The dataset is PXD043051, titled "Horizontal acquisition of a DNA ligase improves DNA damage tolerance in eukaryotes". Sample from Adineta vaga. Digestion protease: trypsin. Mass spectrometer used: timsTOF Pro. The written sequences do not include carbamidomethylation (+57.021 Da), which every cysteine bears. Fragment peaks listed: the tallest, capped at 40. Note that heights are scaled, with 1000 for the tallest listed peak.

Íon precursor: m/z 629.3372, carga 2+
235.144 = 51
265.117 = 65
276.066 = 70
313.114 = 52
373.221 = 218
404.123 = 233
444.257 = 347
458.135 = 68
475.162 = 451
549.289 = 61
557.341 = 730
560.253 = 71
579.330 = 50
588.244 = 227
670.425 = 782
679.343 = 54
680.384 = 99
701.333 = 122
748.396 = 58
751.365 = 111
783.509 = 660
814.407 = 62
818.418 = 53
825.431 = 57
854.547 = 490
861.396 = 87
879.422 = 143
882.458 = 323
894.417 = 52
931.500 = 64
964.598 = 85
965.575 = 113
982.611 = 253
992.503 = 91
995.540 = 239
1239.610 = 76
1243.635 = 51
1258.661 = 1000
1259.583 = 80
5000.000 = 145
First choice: DCQALILAPTR 99%
Formula: C53H92N16O17S
Monoisotopic mass: 1256.6547 Da
Mass error: +4.1 ppm
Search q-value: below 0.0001
Order not shown by the fragments: D1-C2, P9-R11
Interpreted peaks: 373.221 y(3) +PTR; 444.257 y(4) +A; 557.341 y(5) +L; 670.425 y(6) +I; 783.509 y(7) +L; 854.547 y(8) +A; 982.611 y(9) +Q; 276.066 b(2) +DC; 404.123 b(3) +Q; 475.162 b(4) +A; 588.244 b(5) +L; 701.333 b(6) +I; 814.407 b(7) +L; 964.598 y(9)-H2O; 965.575 y(9)-NH3; 458.135 b(4)-NH3; 560.253 a(5)